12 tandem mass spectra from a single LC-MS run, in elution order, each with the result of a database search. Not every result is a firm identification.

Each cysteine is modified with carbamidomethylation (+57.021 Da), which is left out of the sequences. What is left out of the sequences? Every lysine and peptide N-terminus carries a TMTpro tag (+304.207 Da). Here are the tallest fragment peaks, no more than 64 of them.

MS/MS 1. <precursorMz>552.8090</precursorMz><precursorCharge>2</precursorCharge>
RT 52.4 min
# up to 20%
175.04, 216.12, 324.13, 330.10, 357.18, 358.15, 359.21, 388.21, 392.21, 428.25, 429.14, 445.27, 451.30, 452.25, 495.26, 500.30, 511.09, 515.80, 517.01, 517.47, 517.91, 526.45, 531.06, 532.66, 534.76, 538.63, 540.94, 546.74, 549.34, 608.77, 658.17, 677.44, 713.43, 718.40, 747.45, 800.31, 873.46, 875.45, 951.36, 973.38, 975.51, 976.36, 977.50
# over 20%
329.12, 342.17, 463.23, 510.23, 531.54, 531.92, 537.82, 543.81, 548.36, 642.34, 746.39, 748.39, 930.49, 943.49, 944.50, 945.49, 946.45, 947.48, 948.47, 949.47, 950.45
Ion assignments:
175.04,y1 +R
359.21,y3 +PS
642.34,y5 +PW
713.43,y6 +A
357.18,y6^2
392.21,b1 +S
463.23,b2 +A
746.39,b4 +PW
930.49,b6 +PS
445.27,b2-18
718.40,a4
543.81,precursor-18^2
747.45,b4+i
Match: SAPWPSR
Confidence in the match: 0.40

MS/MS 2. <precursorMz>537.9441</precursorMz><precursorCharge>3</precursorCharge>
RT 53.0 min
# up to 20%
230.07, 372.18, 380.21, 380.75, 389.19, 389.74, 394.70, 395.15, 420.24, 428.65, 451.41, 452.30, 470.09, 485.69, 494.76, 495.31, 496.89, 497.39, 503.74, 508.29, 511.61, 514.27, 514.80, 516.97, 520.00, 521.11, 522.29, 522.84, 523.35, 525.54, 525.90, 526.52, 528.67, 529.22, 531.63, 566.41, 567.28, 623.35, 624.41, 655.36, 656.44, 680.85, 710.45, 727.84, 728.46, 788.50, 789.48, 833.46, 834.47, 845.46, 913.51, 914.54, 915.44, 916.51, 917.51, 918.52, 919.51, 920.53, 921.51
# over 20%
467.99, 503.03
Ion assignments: -
Match: no confident match

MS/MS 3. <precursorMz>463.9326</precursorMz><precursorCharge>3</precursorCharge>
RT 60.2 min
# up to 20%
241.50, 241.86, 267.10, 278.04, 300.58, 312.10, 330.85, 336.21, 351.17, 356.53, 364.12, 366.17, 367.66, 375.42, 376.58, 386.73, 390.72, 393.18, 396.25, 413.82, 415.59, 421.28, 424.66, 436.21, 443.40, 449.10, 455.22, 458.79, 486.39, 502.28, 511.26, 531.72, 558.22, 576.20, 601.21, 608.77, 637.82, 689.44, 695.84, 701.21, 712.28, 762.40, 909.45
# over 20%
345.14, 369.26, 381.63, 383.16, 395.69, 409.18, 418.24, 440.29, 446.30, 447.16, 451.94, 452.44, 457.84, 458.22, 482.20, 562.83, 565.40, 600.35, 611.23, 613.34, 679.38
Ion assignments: -
Match: none found

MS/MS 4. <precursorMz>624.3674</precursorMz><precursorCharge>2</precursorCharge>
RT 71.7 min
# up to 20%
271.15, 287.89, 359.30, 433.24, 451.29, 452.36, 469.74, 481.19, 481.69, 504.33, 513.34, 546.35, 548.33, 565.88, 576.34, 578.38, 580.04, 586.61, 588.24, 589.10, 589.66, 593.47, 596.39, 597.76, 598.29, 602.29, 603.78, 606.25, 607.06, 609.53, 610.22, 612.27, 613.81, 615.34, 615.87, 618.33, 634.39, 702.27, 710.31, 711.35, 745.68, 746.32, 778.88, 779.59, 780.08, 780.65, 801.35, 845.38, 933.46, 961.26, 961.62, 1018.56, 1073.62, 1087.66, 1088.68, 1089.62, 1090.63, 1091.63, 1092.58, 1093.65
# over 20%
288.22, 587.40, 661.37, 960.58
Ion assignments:
288.22,y2 +LR
587.40,y5 +IAD
433.24,b1 +Q
546.35,b2 +L
661.37,b3 +D
960.58,b6 +IAD
1073.62,b7 +L
271.15,y2-17
588.24,y5+i
Match: QLDIADLR
Confidence in the match: 0.75

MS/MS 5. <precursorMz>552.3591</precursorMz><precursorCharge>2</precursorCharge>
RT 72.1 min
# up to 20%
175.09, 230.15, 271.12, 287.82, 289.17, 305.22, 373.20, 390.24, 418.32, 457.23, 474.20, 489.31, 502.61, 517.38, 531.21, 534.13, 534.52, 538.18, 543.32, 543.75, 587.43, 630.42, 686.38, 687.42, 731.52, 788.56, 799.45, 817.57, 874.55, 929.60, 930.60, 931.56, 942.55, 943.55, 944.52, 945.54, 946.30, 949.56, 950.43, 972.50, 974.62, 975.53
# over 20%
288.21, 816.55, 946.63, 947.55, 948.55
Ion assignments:
175.09,y1 +R
288.21,y2 +I
474.20,y4 +GE
587.43,y5 +I
686.38,y6 +V
418.32,b1 +I
517.38,b2 +V
630.42,b3 +I
816.55,b5 +GE
929.60,b6 +I
271.12,y2-17
390.24,a1
788.56,a5
543.32,precursor-18^2
817.57,b5+i
930.60,b6+i
Match: IVIGEIR
Confidence in the match: 0.95
Chemical formula: C44[13C]7H91N11[15N]2O13; Precursor mass error: +0.1 ppm; Intensity explained: 61%; Stretches of unproven order: G4-E5

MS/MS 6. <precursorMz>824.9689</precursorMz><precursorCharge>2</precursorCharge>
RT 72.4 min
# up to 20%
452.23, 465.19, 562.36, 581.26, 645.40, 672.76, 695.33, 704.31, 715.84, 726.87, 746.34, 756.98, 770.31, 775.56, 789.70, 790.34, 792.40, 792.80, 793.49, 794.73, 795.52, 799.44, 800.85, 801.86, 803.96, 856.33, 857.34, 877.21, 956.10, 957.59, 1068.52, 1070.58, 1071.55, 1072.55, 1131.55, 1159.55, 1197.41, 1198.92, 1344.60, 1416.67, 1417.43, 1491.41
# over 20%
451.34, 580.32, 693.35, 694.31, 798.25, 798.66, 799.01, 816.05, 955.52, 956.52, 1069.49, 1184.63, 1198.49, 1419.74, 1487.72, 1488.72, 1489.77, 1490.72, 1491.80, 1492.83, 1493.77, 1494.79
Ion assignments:
451.34,y1 +K
580.32,y2 +E
792.40,y4 +VI
955.52,y5 +Y
1070.58,y6 +D
465.19,b1 +C
856.33,b4 +IDY
1068.52,b6 +VI
562.36,y2-18
693.35,b3 or y3
452.23,y1+i
Match: CIDYVIEK as its M+1 isotope
Confidence in the match: 0.85
Chemical formula: C62[13C]14H124N12[15N]4O21S; Intensity explained: 21%; Stretches of unproven order: V5-I6

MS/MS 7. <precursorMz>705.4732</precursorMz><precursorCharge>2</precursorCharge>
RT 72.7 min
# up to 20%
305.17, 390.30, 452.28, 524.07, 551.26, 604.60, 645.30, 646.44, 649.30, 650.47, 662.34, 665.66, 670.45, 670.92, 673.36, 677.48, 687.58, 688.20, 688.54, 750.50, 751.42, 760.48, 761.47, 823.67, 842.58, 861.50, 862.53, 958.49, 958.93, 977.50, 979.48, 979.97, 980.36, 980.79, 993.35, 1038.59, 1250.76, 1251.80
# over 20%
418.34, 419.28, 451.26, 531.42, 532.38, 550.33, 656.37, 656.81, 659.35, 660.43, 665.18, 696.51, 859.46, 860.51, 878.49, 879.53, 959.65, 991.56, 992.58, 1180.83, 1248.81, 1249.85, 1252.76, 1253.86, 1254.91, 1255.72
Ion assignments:
451.26,y1 +K
550.33,y2 +V
649.30,y3 +V
750.50,y4 +T
878.49,y5 +Q
991.56,y6 +I
418.34,b1 +L
531.42,b2 +I
659.35,b3 +Q
760.48,b4 +T
859.46,b5 +V
958.49,b6 +V
390.30,a1
452.28,y1+i
532.38,b2+i
551.26,y2+i
Match: LIQTVVK as its M+1 isotope
Confidence in the match: 0.90
Chemical formula: C53[13C]14H119N11[15N]4O16; Intensity explained: 27%; Stretches of unproven order: none

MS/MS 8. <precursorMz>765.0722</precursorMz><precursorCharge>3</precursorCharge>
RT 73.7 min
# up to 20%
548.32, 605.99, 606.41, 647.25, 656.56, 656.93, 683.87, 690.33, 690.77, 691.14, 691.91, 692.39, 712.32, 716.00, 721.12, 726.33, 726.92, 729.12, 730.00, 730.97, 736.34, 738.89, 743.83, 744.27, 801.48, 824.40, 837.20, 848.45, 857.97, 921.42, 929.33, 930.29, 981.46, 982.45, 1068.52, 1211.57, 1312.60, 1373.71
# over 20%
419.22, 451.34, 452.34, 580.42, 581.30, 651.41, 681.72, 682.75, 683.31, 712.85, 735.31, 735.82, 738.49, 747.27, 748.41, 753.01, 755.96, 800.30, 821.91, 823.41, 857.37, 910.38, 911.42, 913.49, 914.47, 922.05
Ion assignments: -
Match: unassigned

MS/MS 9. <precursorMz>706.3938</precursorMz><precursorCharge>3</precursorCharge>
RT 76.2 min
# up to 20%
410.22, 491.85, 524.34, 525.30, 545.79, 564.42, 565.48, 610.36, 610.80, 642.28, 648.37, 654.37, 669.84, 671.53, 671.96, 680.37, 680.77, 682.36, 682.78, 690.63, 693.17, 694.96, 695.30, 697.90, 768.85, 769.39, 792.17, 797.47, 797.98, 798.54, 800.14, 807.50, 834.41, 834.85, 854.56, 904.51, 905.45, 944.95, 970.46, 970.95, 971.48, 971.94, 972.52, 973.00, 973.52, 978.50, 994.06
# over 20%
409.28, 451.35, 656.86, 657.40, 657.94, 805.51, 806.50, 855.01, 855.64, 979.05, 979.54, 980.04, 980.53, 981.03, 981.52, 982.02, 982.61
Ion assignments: -
Match: unidentified

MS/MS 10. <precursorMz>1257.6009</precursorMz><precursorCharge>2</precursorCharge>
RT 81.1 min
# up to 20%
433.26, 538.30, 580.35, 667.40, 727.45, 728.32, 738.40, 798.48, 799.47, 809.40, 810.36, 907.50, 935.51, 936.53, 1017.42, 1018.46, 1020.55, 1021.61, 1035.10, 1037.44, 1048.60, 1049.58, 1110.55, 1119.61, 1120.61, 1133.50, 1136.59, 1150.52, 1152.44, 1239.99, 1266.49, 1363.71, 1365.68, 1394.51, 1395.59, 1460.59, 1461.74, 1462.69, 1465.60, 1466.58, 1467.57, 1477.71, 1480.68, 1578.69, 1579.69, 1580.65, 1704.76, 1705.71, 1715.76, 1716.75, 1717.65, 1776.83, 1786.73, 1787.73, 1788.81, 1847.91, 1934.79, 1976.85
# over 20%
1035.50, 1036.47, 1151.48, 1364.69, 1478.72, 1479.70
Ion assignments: -
Match: no peptide assigned

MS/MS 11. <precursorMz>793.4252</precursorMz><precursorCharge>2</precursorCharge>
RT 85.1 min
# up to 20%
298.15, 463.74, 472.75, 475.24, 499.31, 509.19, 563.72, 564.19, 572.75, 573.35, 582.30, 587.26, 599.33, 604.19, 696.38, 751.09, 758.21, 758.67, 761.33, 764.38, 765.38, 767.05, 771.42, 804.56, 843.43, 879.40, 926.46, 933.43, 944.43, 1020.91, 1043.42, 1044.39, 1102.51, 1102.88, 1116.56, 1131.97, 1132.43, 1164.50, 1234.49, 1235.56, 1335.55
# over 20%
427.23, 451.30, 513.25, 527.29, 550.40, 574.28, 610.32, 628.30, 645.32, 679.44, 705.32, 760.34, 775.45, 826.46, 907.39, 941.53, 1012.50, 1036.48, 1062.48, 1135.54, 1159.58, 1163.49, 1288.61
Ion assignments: -
Match: unassigned

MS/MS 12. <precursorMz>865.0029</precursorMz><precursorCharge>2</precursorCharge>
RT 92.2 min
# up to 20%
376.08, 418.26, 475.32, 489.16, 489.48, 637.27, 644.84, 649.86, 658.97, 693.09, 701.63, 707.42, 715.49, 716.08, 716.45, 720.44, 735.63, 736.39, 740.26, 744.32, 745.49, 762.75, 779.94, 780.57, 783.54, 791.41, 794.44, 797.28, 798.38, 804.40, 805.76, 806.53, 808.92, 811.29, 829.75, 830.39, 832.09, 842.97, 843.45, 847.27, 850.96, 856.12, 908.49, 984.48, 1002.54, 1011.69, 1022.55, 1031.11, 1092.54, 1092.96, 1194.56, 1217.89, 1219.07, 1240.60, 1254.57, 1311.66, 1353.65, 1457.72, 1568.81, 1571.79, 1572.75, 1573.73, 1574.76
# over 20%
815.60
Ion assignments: -
Match: unidentified

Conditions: In terms of species, the sample is from Streptomyces formicae. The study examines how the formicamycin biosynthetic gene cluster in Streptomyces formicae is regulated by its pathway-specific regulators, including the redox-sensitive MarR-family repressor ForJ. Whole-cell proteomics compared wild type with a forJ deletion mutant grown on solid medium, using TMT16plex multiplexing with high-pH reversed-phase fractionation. Experimental condition: material: whole-cell biomass; medium: SFM agar; time: 5 days growth. Enzyme used for proteolysis: trypsin. The fragmentation method was CID, and the measurements were made on Orbitrap Eclipse. Low-resolution MS/MS; allow 0.5 m/z on fragment masses.